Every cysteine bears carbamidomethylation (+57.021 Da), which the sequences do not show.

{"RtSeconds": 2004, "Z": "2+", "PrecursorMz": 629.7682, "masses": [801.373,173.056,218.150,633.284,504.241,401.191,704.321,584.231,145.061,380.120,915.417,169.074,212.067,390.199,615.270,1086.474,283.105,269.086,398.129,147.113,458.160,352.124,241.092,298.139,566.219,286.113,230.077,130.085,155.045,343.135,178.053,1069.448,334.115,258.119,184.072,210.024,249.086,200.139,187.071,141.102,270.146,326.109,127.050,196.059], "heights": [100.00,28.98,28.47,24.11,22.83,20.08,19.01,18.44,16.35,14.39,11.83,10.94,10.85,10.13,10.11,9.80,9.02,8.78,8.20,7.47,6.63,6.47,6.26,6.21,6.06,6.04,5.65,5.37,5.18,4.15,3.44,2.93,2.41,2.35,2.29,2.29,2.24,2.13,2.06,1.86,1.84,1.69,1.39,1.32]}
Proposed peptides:
1. (+43.01)-EGNNPAENGDAK (probable)
Modifications: carbamylation on the N-terminus
Monoisotopic mass: 1257.5222 Da
Mass error: -0.3 ppm
Share of listed intensity explained: 79%
Cleavages seen: 10 of 11
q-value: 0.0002
Source protein: Non-histone chromosomal protein HMG-17 (HMGN2, P05204)
Peak labels:
147.113,y1
218.150,y2
390.199,y4
504.241,y5
633.284,y6
704.321,y7
801.373,y8
401.191,y8(2+)
915.417,y9
1086.474,y11
173.056,b1
230.077,b2
458.160,b4
130.085,y1-NH3
200.139,y2-H2O
615.270,y6-H2O
1069.448,y11-NH3
212.067,b2-H2O
326.109,b3-H2O
145.061,a1
187.071,DA internal
286.113,GNN internal
298.139,PAE internal
584.231,PAENGD internal

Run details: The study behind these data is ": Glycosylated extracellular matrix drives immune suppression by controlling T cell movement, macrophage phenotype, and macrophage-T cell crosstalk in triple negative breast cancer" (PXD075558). The analysed material came from Homo sapiens. Proteins were proteolysed with trypsin. Run on Q Exactive.